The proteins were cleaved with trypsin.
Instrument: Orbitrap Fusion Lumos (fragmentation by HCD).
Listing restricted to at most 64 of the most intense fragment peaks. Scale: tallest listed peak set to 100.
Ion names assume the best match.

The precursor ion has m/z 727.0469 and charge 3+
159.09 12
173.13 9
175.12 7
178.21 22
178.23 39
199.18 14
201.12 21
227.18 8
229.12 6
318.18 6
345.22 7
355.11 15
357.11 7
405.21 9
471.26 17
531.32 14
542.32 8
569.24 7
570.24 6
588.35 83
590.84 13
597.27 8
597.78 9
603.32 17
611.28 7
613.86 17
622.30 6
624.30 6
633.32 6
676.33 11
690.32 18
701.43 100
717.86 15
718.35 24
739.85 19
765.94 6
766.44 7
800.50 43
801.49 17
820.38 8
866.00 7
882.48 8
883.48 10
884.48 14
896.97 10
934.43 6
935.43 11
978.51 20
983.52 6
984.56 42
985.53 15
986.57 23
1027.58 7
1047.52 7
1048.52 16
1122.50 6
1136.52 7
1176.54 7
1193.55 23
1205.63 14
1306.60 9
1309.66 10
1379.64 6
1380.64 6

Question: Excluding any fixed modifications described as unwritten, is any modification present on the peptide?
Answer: Yes, the peptide is modified: a diglycine remnant of ubiquitin on K6.

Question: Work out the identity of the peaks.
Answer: 175.12 -> y1 +R; 345.22 -> y3 +VA; 531.32 -> y5 +SV; 588.35 -> y6 +G; 701.43 -> y7 +I; 800.50 -> y8 +V; 986.57 -> y9 +W; 229.12 -> b2 +DI; 622.30 -> b5 +QQH; 1122.50 -> b8 +K[GG]EE; 1193.55 -> b9 +A; 597.27 -> b9^2; 1379.64 -> b10 +W; 690.32 -> b10^2; 739.85 -> b11^2 +V; 1176.54 -> b9-NH3; 201.12 -> a2; 159.09 -> immonium W; 1380.64 -> b10 isotope

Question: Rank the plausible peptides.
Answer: DIQQHK[GG]EEAWVIGSVVAR [firm, 99%]

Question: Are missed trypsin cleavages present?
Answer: The peptide contains none.

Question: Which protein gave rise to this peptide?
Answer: Trifunctional purine biosynthetic protein adenosine-3 (GART, P22102), residues 752 to 769.